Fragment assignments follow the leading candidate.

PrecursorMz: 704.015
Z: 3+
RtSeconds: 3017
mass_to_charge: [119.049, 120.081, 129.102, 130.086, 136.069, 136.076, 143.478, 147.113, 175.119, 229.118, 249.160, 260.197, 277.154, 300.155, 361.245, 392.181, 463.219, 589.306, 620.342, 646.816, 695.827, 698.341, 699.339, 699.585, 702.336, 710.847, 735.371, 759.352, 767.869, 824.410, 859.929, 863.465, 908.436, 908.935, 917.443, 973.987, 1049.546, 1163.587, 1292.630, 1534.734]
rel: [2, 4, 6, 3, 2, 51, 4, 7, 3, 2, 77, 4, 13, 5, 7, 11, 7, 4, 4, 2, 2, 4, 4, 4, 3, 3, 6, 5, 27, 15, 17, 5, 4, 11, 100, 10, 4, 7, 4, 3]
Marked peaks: 147.11: y1 +K; 260.20: y2 +L; 361.25: y3 +T; 620.34: y5 +C[Carbamidomethyl]V; 735.37: y6 +D; 863.47: y7 +K; 1049.55: y8 +W; 1163.59: y9 +N; 1292.63: y10 +E; 646.82: y10^2; 710.85: y11^2 +Q; 1534.73: y12 +N; 767.87: y12^2; 824.41: y13^2 +I; 859.93: y14^2 +A; 917.44: y15^2 +D; 973.99: y16^2 +I; 277.15: b2 +YI; 392.18: b3 +D; 463.22: b4 +A; 129.10: y1-H2O; 130.09: y1-NH3; 702.34: y11-NH3^2; 759.35: y12-NH3^2; 908.44: y15-H2O^2; 908.94: y15-NH3^2; 249.16: a2; 698.34: prec-NH3^3; 229.12: int ID; 300.16: int IDA; 136.08: imm. Y
Proposed sequence: YIDAINQENWKDC[Carbamidomethyl]VTLK
Assignment confidence: confident
Could also be: none in contention
Molecular formula: C93H144N24O30S; Calculated monoisotopic mass: 2109.0201 Da; Intensity explained: 94%; Bonds covered: 15 of 16; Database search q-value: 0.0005; Neutral mass: 2109.023 Da; Residues whose order the peaks leave open: C13-V14

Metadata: Peptides were generated by digestion with trypsin. These spectra were measured on Orbitrap Ascend.